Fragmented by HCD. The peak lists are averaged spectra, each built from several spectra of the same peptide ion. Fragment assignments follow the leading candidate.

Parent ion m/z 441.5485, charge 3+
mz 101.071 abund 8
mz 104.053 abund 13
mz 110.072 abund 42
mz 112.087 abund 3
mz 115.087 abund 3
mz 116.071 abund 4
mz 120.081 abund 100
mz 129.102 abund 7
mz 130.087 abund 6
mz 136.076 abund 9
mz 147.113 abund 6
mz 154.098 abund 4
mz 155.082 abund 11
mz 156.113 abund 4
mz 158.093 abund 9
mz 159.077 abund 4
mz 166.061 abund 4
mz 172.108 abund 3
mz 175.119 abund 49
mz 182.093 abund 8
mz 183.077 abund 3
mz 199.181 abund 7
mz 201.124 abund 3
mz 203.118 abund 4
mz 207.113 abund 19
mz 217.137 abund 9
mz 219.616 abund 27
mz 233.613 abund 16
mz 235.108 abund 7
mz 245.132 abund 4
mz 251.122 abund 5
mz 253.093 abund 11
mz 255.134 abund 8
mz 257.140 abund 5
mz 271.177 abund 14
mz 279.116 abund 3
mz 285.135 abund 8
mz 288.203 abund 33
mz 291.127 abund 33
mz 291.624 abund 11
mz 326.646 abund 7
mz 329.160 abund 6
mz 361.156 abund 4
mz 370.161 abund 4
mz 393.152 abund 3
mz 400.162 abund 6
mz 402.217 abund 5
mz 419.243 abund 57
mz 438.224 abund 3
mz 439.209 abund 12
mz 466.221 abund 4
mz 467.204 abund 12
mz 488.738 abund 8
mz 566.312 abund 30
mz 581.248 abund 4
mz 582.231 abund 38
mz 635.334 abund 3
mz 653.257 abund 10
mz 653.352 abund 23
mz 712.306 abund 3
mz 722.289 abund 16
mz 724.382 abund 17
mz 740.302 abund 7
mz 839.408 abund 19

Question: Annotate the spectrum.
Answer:
175.119	y1 +R
288.203	y2 +L
419.243	y3 +M
566.312	y4 +F
724.382	y6 +AS
839.408	y7 +D
488.738	y8^2 +H
158.093	y1-17
271.177	y2-17
402.217	y3-17
635.334	y5-18
182.093	b2-18
183.077	b2-17
329.160	b3-18
466.221	b4-18
467.204	b4-17
233.613	b4-18^2
581.248	b5-18
582.231	b5-17
291.127	b5-18^2
326.646	b6-18^2
740.302	b7-17
370.161	b7-18^2
101.071	a1
172.108	a2
159.077	internal AS
207.113	internal SF-28
217.137	internal ML-28
235.108	internal SF
245.132	internal ML
251.122	internal FM-28
253.093	internal HD
257.140	internal FH-28
279.116	internal FM
285.135	internal FH
400.162	internal FHD
104.053	immonium M
110.072	immonium H
112.087	immonium R-17
120.081	immonium F
291.624	b5-18^2 M+1

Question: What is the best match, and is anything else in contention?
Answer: QAFHDASFMLR
Probability correct: 0.99

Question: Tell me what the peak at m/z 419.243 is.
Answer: The m/z 419.243 peak is y3, meaning the last 3 residues (MLR), charge 1+.

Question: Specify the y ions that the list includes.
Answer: y1, y2, y3, y4, y6, y7 and y8.